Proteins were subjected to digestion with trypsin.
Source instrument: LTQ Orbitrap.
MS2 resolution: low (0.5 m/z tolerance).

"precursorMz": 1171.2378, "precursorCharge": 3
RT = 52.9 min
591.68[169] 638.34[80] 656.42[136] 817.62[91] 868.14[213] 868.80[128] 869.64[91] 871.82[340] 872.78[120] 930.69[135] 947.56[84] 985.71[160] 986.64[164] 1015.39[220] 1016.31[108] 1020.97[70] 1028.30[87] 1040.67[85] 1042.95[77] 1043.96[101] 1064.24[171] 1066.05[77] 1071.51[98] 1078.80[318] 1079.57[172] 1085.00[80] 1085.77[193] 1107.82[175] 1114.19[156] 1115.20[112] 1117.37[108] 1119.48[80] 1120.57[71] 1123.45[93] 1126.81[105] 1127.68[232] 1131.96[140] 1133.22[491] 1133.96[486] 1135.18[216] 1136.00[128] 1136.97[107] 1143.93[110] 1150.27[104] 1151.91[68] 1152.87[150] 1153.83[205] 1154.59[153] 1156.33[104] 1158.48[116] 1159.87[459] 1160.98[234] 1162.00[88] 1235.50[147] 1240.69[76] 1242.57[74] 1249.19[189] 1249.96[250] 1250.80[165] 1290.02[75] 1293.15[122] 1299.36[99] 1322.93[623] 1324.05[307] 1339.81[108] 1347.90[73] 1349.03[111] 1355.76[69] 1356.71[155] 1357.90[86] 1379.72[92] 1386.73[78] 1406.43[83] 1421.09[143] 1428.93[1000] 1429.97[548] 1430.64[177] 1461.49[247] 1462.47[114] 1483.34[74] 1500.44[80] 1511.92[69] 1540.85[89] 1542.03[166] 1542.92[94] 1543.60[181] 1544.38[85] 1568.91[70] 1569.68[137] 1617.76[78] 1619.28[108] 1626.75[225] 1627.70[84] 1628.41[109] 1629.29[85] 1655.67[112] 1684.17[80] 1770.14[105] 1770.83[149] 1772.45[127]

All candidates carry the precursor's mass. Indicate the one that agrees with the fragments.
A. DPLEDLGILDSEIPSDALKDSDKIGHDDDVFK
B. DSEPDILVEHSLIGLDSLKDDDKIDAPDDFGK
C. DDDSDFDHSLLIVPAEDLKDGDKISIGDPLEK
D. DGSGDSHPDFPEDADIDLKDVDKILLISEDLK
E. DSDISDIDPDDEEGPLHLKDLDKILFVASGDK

D: DGSGDSHPDFPEDADIDLKDVDKILLISEDLK. Per candidate, the matched b and y ions number 2 for A, 6 for B, 10 for C, 29 for D and 4 for E.

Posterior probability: 99%
Peak assignments: 656.42 b7 | 817.62 y7 | 868.14 b9 | 871.82 y15++ | 930.69 y8 | 985.71 y17++ | 1015.39 b10 | 1016.31 b10 isotope | 1042.95 y18++ | 1064.24 b20++ | 1066.05 y28+++ | 1078.80 y19++ | 1085.00 b30+++ or y29+++ | 1133.22 y31+++ | 1249.19 y22++ | 1322.93 y23++ | 1428.93 y25++ | 1461.49 b27++ | 1540.85 y27++ | 1626.75 b30++ or y29++ | 1655.67 b16 | 1770.83 b17